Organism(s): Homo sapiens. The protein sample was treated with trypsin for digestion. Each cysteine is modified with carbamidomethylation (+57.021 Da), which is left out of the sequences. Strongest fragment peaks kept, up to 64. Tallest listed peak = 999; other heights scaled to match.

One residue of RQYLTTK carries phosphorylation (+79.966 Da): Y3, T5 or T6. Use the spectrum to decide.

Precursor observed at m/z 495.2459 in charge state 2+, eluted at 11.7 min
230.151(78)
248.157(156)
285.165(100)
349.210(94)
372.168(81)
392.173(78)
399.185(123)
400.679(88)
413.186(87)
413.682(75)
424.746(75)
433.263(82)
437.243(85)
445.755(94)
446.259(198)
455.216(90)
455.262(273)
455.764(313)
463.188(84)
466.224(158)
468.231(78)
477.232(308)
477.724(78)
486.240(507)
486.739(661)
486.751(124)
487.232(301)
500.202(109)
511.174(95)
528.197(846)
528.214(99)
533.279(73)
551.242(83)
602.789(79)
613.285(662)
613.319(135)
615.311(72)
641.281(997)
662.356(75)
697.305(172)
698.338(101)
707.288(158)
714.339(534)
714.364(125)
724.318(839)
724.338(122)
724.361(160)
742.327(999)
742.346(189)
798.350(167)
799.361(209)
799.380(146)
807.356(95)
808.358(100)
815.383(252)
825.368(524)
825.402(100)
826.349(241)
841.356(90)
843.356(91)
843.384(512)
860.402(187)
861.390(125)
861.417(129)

The fragment evidence, y3 at 349.210, b3 at 528.197 and b4 at 641.281, agrees with Y3 but not with T5. Compatible with b3 at 528.197, b4 at 641.281 and b5 at 742.327: Y3. Not compatible: T6. Site assignment: Y3 (RQY(ph)LTTK).

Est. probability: 95%
Assigned peaks:
230.15,y2-H2O
248.16,y2
285.17,b2
349.21,y3
413.19,b6-H2O^2+
413.68,b6-NH3^2+
446.26,p-H3PO4^2+
486.24,p-H2O^2+
486.74,p-NH3^2+
500.20,a3
511.17,b3-NH3
528.20,b3
613.29,a4
641.28,b4
714.34,a5
724.32,b5-H2O
742.33,b5
815.38,y6-H2O
825.37,b6-H2O
826.35,b6-NH3
843.38,b6